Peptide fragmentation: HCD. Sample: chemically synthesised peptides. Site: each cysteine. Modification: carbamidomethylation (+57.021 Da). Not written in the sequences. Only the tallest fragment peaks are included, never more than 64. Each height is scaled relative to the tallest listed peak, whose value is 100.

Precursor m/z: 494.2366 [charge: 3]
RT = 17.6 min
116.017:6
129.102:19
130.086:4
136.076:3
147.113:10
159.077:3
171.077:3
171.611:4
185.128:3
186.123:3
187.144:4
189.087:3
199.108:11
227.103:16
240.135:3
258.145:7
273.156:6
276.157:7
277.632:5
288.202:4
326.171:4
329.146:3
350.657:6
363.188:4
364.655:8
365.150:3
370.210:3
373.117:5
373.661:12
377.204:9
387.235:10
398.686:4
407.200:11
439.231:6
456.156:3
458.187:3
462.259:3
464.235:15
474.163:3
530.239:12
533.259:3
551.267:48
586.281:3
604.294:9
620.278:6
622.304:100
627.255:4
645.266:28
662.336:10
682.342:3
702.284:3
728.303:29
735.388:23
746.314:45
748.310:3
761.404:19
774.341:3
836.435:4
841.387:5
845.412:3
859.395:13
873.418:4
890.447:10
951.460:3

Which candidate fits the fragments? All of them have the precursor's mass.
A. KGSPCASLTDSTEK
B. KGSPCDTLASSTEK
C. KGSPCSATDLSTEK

It's B: KGSPCDTLASSTEK. b and y ion matches: 9 for A, 17 for B and 9 for C.

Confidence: near certain, 99%
Peak assignments:
  129.102 y1-H2O+
  130.086 y1-NH3+
  147.113 y1+
  159.077 internal-AS
  171.077 internal-ST-H2O
  185.128 internal-LA
  186.123 b2+
  189.087 internal-ST
  258.145 y2-H2O+
  273.156 b3+
  276.157 y2+
  364.655 b7-H2O++
  365.150 b7-NH3++
  370.210 b4+
  373.117 internal-PCD
  373.661 b7++
  377.204 y3+
  464.235 y4+
  474.163 internal-PCDT
  530.239 b5+
  533.259 y5-H2O+
  551.267 y5+
  604.294 y6-H2O+
  622.304 y6+
  627.255 b6-H2O+
  645.266 b6+
  728.303 b7-H2O+
  735.388 y7+
  746.314 b7+
  836.435 y8+
  841.387 b8-H2O+
  859.395 b8+
  951.460 y9+